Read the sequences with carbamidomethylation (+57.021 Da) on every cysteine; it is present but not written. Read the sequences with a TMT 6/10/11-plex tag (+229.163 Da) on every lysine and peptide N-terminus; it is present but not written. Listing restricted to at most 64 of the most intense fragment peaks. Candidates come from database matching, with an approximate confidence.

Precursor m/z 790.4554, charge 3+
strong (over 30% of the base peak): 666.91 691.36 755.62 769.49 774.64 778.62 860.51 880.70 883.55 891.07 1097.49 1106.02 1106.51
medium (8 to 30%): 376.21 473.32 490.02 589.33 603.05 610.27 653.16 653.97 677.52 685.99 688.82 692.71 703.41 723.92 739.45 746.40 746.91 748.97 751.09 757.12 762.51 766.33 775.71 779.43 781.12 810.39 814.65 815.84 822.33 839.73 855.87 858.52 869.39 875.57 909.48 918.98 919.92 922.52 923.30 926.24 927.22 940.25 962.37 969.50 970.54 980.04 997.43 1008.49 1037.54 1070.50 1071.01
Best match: PYVGVDKDNLAEFSK, probability 99%
Mods: only the fixed ones; Elemental formula: C100[13C]12H176N21[15N]3O31; Share of listed intensity explained: 30%; Backbone bonds with an ion: 8 of 14; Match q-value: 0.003
What each peak is: 755.62 = y9^2, 666.91 = b8^2, 880.70 = b12^2, 891.07 = y12^2, 860.51 = b6, 1037.54 = y7, 589.33 = b3, 723.92 = b9^2, 810.39 = y5, 376.21 = y1, 739.45 = y4, 610.27 = y3, 997.43 = b14^2

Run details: Sample species: Escherichia coli. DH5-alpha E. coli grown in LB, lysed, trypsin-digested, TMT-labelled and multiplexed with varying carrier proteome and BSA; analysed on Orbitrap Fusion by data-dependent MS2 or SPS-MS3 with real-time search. Sample conditions: strain: DH5-alpha; material: cell lysate digest; medium: LB broth. The protease here was trypsin. Spectra were acquired by CID fragmentation; the instrument was Orbitrap Fusion. Fragment m/z values are accurate only to about 0.5.